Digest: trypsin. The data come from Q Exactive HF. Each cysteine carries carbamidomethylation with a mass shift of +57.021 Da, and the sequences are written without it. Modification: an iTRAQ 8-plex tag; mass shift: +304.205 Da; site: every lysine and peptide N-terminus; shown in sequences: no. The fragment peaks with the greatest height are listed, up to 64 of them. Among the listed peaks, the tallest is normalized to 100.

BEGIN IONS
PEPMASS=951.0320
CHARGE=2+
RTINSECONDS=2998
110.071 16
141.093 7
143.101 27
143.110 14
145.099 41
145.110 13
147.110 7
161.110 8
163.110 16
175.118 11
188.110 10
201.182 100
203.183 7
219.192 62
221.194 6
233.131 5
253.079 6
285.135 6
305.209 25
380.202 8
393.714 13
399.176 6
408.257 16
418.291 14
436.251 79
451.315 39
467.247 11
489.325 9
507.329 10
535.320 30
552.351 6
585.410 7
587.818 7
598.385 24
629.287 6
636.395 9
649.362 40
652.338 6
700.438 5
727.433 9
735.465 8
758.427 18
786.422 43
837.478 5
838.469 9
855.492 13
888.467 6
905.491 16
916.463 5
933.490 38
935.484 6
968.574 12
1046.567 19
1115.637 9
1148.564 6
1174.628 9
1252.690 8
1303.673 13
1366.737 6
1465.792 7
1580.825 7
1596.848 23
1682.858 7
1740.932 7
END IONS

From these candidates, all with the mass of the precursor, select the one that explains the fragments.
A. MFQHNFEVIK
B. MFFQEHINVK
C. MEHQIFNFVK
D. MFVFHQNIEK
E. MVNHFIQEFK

The answer is E. Totals of matched b and y ions: 3 for A, 3 for B, 3 for C, 3 for D and 20 for E.

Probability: 99%
Peak labels: 436.251 = b1, 786.422 = b4, 649.362 = b3, 451.315 = y1, 933.490 = b5, 535.320 = b2, 305.209 = tag ion, 598.385 = y2, 1046.567 = b6, 758.427 = a4, 905.491 = a5, 110.071 = imm. H, 408.257 = a1, 1303.673 = b8, 855.492 = y4, 968.574 = y5, 467.247 = b5^2+, 507.329 = a2, 727.433 = y3, 838.469 = y4-NH3, 1174.628 = b7, 1115.637 = y6, 1252.690 = y7, 1465.792 = y9, 587.818 = b7^2+, 285.135 = internal HF, 652.338 = b8^2+, 1366.737 = y8, 399.176 = internal NHF, 837.478 = y4-H2O, 916.463 = b5-NH3